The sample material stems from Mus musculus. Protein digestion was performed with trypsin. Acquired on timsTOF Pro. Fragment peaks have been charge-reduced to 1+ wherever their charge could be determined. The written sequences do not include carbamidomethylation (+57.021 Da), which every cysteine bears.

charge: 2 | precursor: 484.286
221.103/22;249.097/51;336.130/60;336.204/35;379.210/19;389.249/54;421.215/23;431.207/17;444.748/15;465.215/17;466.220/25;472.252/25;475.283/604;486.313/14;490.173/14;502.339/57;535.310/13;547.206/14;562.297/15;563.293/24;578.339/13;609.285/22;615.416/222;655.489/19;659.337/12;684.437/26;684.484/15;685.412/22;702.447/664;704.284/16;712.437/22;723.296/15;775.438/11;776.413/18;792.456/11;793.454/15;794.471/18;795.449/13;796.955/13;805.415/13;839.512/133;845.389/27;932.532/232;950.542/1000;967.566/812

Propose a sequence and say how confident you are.
- QHSLLK(+86.04)R (0.90)

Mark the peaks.
389.249,y2
502.339,y3
615.416,y4
702.447,y5
839.512,y6
793.454,b6
684.437,y5-H2O
249.097,b2-NH3
336.130,b3-NH3
562.297,b5-NH3
775.438,b6-H2O
475.283,p-H2O^2
967.566,p